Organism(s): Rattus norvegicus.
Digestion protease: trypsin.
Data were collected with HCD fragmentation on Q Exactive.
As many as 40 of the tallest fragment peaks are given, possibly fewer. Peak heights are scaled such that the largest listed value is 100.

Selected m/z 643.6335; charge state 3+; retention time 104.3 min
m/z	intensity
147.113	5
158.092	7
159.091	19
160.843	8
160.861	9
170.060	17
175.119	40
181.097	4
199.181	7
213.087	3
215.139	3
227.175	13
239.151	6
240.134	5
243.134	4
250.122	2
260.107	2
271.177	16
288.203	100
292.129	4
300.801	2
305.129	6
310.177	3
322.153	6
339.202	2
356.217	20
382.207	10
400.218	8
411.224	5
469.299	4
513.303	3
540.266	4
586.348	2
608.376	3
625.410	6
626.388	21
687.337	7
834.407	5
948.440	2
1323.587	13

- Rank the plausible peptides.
  WYQKPDYNFFETYK (99%)

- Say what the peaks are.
  y1 (147.113); imm. W (159.091); y2 (310.177); a2 (322.153); y3 (411.224); y4 (540.266); y5 (687.337); y6 (834.407); y7 (948.440); y10 (1323.587)

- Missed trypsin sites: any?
  No missed cleavages.

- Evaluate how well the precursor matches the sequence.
  The theoretical m/z is 643.6333, which gives an error of +0.3 ppm.

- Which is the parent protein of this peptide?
  Beta-galactoside alpha-2,6-sialyltransferase 1 (St6gal1, P13721), residues 266 to 279.

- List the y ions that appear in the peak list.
  y1, y2, y3, y4, y5, y6, y7 and y10.